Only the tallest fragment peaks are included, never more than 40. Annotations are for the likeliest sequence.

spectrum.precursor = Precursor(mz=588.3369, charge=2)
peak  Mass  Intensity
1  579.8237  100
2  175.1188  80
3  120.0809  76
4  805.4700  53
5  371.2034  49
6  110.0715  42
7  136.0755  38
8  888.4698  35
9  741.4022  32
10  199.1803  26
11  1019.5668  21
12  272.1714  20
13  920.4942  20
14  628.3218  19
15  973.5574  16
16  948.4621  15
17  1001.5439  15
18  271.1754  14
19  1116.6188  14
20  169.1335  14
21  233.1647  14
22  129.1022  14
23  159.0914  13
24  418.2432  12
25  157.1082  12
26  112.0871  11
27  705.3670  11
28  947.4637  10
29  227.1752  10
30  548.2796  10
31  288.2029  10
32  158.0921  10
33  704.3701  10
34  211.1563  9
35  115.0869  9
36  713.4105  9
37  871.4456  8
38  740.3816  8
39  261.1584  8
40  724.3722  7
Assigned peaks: 175.1188 is y1 +R, 288.2029 is y2 +I, 805.4700 is y6, 920.4942 is y7 +D, 1019.5668 is y8 +V, 371.2034 is b3 +RVD, 628.3218 is b5 +AW, 741.4022 is b6 +I, 888.4698 is b7 +F, 157.1082 is y1-H2O, 158.0921 is y1-NH3, 271.1754 is y2-NH3, 418.2432 is y3-NH3, 724.3722 is b6-NH3, 871.4456 is b7-NH3, 713.4105 is a6, 579.8237 is prec-NH3++, 233.1647 is internal IF-CO, 261.1584 is internal IF, 112.0871 is R-NH3 immonium, 120.0809 is F immonium, 159.0914 is W immonium
Putative IDs:
1. RVDAWIFIR (secure, 99%)
Chemical formula: C56H86N16O12
Monoisotopic mass: 1174.6611 Da
Precursor error: -1.6 ppm
Explained intensity: 68%
Cleavages seen: 7 of 8

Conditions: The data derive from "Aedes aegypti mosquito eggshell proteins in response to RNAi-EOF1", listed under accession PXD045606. Sample species: Aedes aegypti aegypti. The sample: material: eggshell from mature ovarian follicles; extract: 6 M guanidine hydrochloride extraction, gel band; time: 4 days after blood meal. Protease used: trypsin. Instrument | Q Exactive Plus.